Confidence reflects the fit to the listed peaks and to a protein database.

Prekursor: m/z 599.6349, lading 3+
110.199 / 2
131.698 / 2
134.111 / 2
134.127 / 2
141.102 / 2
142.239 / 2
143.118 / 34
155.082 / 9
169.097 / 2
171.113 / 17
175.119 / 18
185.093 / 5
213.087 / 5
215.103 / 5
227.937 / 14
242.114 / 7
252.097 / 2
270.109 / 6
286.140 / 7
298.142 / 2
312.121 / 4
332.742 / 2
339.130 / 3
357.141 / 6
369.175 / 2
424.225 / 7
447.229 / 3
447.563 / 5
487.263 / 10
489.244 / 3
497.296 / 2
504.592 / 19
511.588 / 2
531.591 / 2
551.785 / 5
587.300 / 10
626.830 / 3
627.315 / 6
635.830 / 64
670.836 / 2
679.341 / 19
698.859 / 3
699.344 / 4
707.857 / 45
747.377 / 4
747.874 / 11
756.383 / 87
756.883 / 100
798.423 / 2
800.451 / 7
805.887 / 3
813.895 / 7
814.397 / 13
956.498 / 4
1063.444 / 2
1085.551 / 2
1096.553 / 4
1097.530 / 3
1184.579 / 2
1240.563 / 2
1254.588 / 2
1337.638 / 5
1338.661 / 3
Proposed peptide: AVDPGSPAEASGLRAQDR
ID confidence: confident, 99%
Molecular formula: C73H121N25O28
Error: +0.9 ppm
Bonds covered: 10 of 17
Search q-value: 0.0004
Order taken from the database: A1-V2, A10-R14, A15-D17
Fragment matches: 175.12 y1; 489.24 y4; 487.26 y9^2+; 551.79 y10^2+; 587.30 y11^2+; 635.83 y12^2+; 679.34 y13^2+; 707.86 y14^2+; 756.38 y15^2+; 504.59 y15^3+; 813.90 y16^2+; 171.11 b2; 286.14 b3; 798.42 y7-NH3; 956.50 y9-NH3; 626.83 y12-H2O^2+; 627.32 y12-NH3^2+; 670.84 y13-NH3^2+; 699.34 y14-NH3^2+; 747.38 y15-H2O^2+; 747.87 y15-NH3^2+; 143.12 a2; 141.10 internal PA-CO; 155.08 internal PG; 169.10 internal PA; 185.09 internal SP; 213.09 internal DP; 215.10 internal VD; 242.11 internal PGS; 270.11 internal DPG; 298.14 internal PAE; 357.14 internal DPGS; 369.18 internal VDPG; 756.88 y15^2+ isotope; 814.40 y16^2+ isotope

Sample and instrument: Species in the dataset: Mus musculus and Heterocephalus glaber. Sample details: extract: in-gel tryptic digest. Protein cleavage by trypsin. The instrument was Orbitrap Exploris 480, and the fragmentation method was HCD.